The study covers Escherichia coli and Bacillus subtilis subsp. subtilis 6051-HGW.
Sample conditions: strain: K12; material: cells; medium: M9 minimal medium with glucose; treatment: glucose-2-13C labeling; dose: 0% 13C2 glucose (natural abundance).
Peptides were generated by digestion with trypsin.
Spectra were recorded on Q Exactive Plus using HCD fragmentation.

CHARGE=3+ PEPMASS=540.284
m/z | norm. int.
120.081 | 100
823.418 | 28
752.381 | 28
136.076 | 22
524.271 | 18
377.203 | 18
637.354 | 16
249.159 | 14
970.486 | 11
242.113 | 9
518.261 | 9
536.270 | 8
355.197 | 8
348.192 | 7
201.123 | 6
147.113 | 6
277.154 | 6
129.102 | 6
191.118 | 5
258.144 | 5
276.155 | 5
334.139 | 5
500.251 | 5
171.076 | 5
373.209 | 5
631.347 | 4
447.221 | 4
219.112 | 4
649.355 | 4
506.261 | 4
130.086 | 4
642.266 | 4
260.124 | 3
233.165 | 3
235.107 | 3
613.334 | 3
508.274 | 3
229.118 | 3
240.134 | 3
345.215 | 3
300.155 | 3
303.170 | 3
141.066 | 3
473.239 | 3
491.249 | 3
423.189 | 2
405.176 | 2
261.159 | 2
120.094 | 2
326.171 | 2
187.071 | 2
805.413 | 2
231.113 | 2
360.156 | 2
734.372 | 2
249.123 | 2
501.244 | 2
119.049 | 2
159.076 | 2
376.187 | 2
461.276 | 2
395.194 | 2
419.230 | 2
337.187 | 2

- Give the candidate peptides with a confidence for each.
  {"YLSTALFADLFTEK": "99%"}

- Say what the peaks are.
  120.081: imm. F, 129.102: y_1-H2O, 130.086: y_1-NH3, 136.076: imm. Y, 147.113: y_1, 159.076: int(AD-CO), 187.071: int(AD), 191.118: int(FA-CO), 201.123: int(LS), 219.112: int(FA), 229.118: int(DL), 231.113: int(FT-H2O), 233.165: int(LF-CO), 242.113: int(STA-H2O), 249.123: int(FT), 249.159: a_2, 258.144: y_2-H2O, 260.124: int(STA), 261.159: int(LF), 276.155: y_2, 277.154: b_2, 300.155: int(ADL), 334.139: int(FAD), 373.209: int(LSTA), 376.187: int(DLF), 377.203: y_3, 447.221: b_4-H2O, 491.249: int(LFTE), 506.261: y_4-H2O, 508.274: a_5, 518.261: b_5-H2O, 524.271: y_4, 536.270: b_5, 631.347: b_6-H2O, 637.354: y_5, 649.355: b_6, 734.372: y_6-H2O, 752.381: y_6, 805.413: y_7-H2O, 823.418: y_7, 970.486: y_8

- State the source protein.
  Cysteine synthase A (cysK, P0ABK6, Escherichia coli), residues 306 to 319.

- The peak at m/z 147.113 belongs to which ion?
  The peak at m/z 147.113 is y_1: the last residue (K), charge 1+.

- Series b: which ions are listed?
  b2, b5 and b6.